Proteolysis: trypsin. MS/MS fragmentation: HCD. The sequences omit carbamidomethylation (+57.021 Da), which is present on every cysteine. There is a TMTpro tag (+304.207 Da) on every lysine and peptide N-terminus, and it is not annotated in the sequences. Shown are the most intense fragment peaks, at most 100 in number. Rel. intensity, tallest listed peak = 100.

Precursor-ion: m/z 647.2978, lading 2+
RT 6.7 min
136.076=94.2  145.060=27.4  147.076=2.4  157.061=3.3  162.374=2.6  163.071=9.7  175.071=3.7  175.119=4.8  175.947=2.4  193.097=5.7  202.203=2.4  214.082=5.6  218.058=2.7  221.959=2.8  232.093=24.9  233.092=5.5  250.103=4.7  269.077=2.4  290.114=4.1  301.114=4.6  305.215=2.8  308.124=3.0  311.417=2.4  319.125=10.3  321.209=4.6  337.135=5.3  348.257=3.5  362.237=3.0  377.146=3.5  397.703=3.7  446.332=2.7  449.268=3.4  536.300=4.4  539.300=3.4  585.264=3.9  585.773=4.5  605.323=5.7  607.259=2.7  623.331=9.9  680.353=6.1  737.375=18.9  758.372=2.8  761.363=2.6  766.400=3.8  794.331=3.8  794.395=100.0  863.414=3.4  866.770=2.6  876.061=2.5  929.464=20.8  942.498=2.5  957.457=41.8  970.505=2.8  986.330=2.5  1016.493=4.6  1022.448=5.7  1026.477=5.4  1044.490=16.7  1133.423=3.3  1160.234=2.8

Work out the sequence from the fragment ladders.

Charge 2+ and m/z 647.2978 put the neutral mass of the precursor at 1292.581 Da.

Here is the y series, read from the C-terminus and starting from water plus a proton (19.018):
y2 163.071: +144.053 = possibly G + S (order not shown)
y3 250.103: +87.032 = S
y4 337.135: +87.032 = S
From: last y ion; to: whole peptide (MH+); difference: 956.45 = a gap, not read here

We read the b series from the N-terminus, starting from a proton (1.007):
b1 362.237: +361.230 = G with the terminal +304.21
b2 449.268: +87.031 = S
b3 536.300: +87.032 = S
b4 623.331: +87.031 = S
b5 680.353: +57.022 = G
b6 737.375: +57.022 = G
b7 794.395: +57.020 = G
b8 957.457: +163.062 = Y
b9 1044.490: +87.033 = S
How far from the last b ion to MH+ minus water? 231.09 = possibly A + C(+57.02) (order not shown)

Sequence with mass gaps: GSSSGGGYSS[gap 144.053].

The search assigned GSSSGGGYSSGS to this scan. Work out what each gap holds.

144.053 Da is GS, whose residues add up to 144.053.
The peptide's calculated mass is 1292.581 Da.

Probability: 99%
Peak assignments:
136.08  imm(Y)
145.06  y2-H2O+
147.08  int SS-CO
157.06  int SS-H2O
163.07  y2+
175.07  int SS
232.09  y3-H2O+
250.10  y3+
290.11  int GYS-H2O
305.22  whole tag
308.12  int GYS
319.13  y4-H2O+
337.14  y4+
362.24  b1+
449.27  b2+
536.30  b3+
605.32  b4-H2O+
623.33  b4+
680.35  b5+
737.38  b6+
766.40  a7+
794.40  b7+
929.46  a8+
957.46  b8+
1016.49  a9+
1026.48  b9-H2O+
1044.49  b9+